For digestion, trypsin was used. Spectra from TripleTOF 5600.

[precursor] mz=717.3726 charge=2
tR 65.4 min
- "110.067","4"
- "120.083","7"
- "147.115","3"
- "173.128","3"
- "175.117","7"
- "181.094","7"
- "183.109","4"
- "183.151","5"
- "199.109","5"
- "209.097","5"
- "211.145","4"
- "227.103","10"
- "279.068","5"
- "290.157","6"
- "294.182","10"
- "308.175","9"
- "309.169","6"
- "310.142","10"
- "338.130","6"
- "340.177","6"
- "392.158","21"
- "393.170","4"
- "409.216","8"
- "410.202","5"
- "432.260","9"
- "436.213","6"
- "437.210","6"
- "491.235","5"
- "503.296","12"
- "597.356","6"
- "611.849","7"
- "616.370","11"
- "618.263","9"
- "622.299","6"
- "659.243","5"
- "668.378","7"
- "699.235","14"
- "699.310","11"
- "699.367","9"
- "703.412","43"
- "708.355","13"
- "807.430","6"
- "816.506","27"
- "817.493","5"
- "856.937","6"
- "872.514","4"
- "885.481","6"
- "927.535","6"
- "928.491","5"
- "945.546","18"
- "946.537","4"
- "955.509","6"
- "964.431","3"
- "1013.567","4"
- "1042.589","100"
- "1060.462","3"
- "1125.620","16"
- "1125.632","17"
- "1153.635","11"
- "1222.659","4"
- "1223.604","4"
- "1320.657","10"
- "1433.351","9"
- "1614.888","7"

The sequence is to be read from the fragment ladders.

Precursor m/z 717.3726 at 2+ works out to 1432.731 Da neutral mass.

y series (read from the C-terminus; start 19.018, water plus a proton):
y1 175.117: +156.099 = R
y ion 432.260: +257.143 = a gap that fits E + K, or R + T (order open)
y ion 503.296: +71.036 = A
y ion 616.370: +113.074 = L/I
y ion 703.412: +87.042 = S
y ion 816.506: +113.094 = L/I
y ion 945.546: +129.040 = E
y ion 1042.589: +97.043 = P
y ion 1223.604: +181.015 = T(+79.97)
y ion 1320.657: +97.053 = P
From the final y ion to the whole peptide (MH+): 113.08 = L/I

In the b series, reading runs from the N-terminus and begins at a proton (1.007):
b2 211.145: +210.138 = a gap that fits L/I + P (order open)
b3 392.158: +181.013 = T(+79.97)
b5 618.263: +226.105 = a gap that fits E + P (order open)

These steps get as far as LPT[Phospho]PELSLA[257.143]R, leaving the gaps open. Each L may be isoleucine.

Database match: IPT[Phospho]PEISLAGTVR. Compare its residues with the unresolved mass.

257.143 Da is GTV, whose residues add up to 257.138.
Its calculated mass is 1432.733 Da, and the precursor gives 1432.731.

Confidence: near certain, 99%
Fragment annotation: 175.117 is y1, 432.260 is y4, 503.296 is y5, 616.370 is y6, 703.412 is y7, 816.506 is y8, 945.546 is y9, 1042.589 is y10, 1223.604 is y11, 1320.657 is y12, 211.145 is b2, 392.158 is b3, 618.263 is b5, 927.535 is y9-H2O, 1125.632 is y11-H3PO4, 1222.659 is y12-H3PO4, 611.849 is y12-H3PO4(2+), 294.182 is b3-H3PO4, 183.151 is a2, 668.378 is precursor-H3PO4(2+), 199.109 is PE-CO internal, 227.103 is PE internal